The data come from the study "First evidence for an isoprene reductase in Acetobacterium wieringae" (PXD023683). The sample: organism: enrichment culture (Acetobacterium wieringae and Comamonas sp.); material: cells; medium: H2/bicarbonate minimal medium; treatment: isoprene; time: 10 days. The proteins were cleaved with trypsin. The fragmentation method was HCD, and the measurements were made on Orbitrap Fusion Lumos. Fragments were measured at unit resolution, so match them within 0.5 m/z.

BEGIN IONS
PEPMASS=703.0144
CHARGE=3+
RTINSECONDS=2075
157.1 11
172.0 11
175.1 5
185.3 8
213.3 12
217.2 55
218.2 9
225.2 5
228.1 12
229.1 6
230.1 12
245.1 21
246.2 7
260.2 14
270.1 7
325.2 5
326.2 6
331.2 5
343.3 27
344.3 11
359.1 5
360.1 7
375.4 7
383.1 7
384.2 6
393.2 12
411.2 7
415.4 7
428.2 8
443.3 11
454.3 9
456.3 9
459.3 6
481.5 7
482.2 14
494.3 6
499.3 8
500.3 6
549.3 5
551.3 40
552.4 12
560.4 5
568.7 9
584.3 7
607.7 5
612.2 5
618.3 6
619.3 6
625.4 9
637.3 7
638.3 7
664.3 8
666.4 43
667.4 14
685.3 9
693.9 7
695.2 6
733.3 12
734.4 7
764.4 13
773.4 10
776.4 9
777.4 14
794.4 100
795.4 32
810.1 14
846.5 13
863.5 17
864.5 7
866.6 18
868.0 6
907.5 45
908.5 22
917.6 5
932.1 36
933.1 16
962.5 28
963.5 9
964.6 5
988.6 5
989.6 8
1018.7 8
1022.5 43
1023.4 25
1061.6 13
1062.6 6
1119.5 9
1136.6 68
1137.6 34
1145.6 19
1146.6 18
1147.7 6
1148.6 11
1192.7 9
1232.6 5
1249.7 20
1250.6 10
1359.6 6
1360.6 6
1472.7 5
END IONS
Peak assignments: 260.2 [y2]; 375.4 [y3]; 733.3 [y6]; 846.5 [y7]; 1145.6 [y10]; 637.3 [y11²⁺]; 810.1 [y14²⁺]; 866.6 [y15²⁺]; 932.1 [y16²⁺]; 988.6 [y17²⁺]; 245.1 [b2]; 962.5 [b8]; 482.2 [b8²⁺]; 1148.6 [b10]; 217.2 [a2]; 734.4 [y6 iso1]; 963.5 [b8 iso1]; 1146.6 [y10 iso1]
Putative peptide: MLMIDTEKGEIINDEDLK (confident, 99%)
Modifications: none
Bond coverage: 11 of 17
Order not fixed by the main ion series: D5-E7, G9-E10, N13-E15, L17-K18